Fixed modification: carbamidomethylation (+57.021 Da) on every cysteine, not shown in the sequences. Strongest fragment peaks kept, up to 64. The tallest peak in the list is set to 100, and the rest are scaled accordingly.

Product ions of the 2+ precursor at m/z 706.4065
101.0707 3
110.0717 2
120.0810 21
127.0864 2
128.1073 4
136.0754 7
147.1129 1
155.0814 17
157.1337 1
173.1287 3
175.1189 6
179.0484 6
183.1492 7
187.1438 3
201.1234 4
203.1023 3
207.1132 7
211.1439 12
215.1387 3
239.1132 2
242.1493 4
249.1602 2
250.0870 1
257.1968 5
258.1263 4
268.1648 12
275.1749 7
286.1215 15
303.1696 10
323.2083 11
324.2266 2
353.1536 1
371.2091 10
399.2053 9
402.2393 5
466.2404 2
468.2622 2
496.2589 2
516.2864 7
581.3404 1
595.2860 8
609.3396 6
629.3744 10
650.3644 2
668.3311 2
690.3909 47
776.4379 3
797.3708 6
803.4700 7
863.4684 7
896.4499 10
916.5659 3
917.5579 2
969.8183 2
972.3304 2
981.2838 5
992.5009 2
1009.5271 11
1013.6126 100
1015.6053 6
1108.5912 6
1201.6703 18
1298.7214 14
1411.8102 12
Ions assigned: 120.0810 immonium F, 127.0864 internal PG-28, 155.0814 internal PG, 175.1189 y1, 183.1492 a2, 187.1438 internal TL-28, 211.1439 b2, 215.1387 internal TL, 268.1648 b3, 286.1215 internal PGM, 324.2266 internal PLL, 371.2091 a4, 399.2053 b4, 402.2393 y7(2+), 468.2622 a5, 496.2589 b5, 609.3396 b6, 690.3909 y6, 803.4700 y7, 916.5659 y8, 1013.6126 y9, 1201.6703 y11, 1298.7214 y12, 1411.8102 prec
Putative IDs:
#1 IPGMPLLPGTLFR	0.99
Modified residues: none
Calculated mass: 1410.8057 Da
Precursor mass error: -5.2 ppm
Explained intensity: 65%
Backbone bonds with an ion: 8 of 12
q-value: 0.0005
Neutral mass: 1410.798 Da

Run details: This one is from Drosophila melanogaster. The protein sample was treated with trypsin for digestion. The instrument used was Q Exactive.